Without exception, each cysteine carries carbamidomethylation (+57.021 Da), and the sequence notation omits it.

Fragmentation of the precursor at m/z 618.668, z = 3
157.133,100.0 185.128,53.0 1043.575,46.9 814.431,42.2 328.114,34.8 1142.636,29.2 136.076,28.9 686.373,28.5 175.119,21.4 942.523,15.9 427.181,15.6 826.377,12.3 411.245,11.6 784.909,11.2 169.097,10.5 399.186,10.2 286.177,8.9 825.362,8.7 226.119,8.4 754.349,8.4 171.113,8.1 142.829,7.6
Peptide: ALTPDDVVTKQFQHVR
Conf.: 99%
Peak identities:
157.133,100.0(a2) 185.128,53.0(b2) 1043.575,46.9(y8) 814.431,42.2(y6) 328.114,34.8(int PDD) 1142.636,29.2(y9) 136.076,28.9(?) 686.373,28.5(y5) 175.119,21.4(y1) 942.523,15.9(y7) 427.181,15.6(int PDDV) 826.377,12.3(?) 411.245,11.6(y3) 784.909,11.2(y13^2+) 169.097,10.5(?) 399.186,10.2(?) 286.177,8.9(b3) 825.362,8.7(?) 226.119,8.4(?) 754.349,8.4(?) 171.113,8.1(?) 142.829,7.6(?)

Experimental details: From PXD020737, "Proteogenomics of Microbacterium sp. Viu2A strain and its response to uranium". Sample organism: Microbacterium sp. Protease for the digest: trypsin. Instrument = Q Exactive HF.